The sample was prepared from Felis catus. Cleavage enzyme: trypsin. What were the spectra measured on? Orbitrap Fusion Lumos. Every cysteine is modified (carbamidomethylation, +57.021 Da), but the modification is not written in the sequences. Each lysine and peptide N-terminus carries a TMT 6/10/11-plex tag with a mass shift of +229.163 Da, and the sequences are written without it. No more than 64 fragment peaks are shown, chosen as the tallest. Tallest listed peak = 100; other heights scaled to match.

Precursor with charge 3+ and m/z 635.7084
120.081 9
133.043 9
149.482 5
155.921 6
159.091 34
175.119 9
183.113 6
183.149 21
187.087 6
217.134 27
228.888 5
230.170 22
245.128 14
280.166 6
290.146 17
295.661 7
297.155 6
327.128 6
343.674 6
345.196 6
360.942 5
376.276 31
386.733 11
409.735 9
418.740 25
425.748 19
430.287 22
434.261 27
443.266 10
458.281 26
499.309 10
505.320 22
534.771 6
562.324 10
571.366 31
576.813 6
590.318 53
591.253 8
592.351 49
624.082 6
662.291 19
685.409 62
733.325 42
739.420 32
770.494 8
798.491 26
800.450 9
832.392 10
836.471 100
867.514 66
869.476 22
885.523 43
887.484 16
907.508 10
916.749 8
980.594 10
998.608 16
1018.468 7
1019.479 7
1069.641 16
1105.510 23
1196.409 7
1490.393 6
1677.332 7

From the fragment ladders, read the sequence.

Precursor m/z 635.7084 at 3+ works out to 1904.103 Da neutral mass.

y-ion series, C-terminus onward, starting at 19.018 (water plus a proton):
y1 376.276: +357.258 = K(+229.16)
y2 505.320: +129.044 = E
y3 592.351: +87.031 = S
y4 739.420: +147.069 = F
y5 836.471: +97.051 = P
y6 907.508: +71.037 = A
Remaining mass between the last y ion and MH+: 997.60 = a gap (residues unknown)

Starting from a proton (1.007), the b series reads from the N-terminus:
b1 345.196: +344.189 = D with the terminal +229.16
b2 458.281: +113.085 = L/I
b3 571.366: +113.085 = L/I
b4 685.409: +114.043 = N
b5 798.491: +113.082 = L/I
b6 885.523: +87.032 = S
b7 998.608: +113.085 = L/I
b8 1069.641: +71.033 = A

Matched peptide: DLLNLSLAPFSEK. Calculated mass: 1904.102 Da. Note that the steps do not separate L from I.

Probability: 99%
Assignments: y1 376.276, y2 505.320, y3 592.351, y4 739.420, y5 836.471, y5^2+ 418.740, y6 907.508, b1 345.196, b2 458.281, b3 571.366, b4 685.409, b5 798.491, b6 885.523, b7 998.608, b8 1069.641, y5-H2O^2+ 409.735, b6-H2O 867.514, b7-H2O 980.594, a2 430.287, a5 770.494, PF-CO internal 217.134, PF internal 245.128, imm F 120.081, intact tag 230.170